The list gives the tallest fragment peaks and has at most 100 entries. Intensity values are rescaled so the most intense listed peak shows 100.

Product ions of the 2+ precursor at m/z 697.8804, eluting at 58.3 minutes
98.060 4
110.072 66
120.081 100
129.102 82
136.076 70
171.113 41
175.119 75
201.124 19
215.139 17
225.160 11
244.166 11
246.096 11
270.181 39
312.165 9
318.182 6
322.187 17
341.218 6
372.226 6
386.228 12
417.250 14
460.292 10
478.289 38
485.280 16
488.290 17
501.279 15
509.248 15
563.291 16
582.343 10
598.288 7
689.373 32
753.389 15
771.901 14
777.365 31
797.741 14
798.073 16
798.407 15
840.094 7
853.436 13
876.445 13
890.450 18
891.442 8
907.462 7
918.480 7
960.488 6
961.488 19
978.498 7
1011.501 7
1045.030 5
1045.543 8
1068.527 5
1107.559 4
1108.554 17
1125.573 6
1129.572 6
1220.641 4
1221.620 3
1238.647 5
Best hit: GLVFAISNDRFR
Probability: 99%
Modified residues: none
Molecular formula: C63H99N19O17
Calculated monoisotopic mass: 1393.7466 Da
Cleavages seen: 7 of 11
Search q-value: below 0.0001
Protein: Serine/threonine-protein kinase DCLK2 (Dclk2, Q6PGN3)
Location: 86-97
Species: Mus musculus
Measured neutral mass: 1393.746 Da
Order taken from the database: G1-L2, I6-D9
Peak annotations:
120.081 imm. F
175.119 y1
171.113 b2
270.181 b3
478.289 y3
689.373 prec-NH3(2+)
777.365 y6-NH3
961.488 y8-NH3
201.124 int(IS)
890.450 y7-NH3
322.187 y2
488.290 b5
1108.554 y9-NH3
563.291 y9(2+)
417.250 b4
460.292 a5
1125.573 y9
318.182 int(VFA)
1107.559 y9-H2O
1220.641 b11

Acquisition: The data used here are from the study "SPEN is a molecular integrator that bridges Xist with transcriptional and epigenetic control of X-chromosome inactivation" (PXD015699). The sample originates from Mus musculus. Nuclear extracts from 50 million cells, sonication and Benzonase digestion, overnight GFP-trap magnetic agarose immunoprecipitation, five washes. The sample: material: nuclear extract; extract: GFP-trap immunoprecipitate. Protein digestion was performed with trypsin. Mass spectrometer Q Exactive HF-X, fragmentation HCD.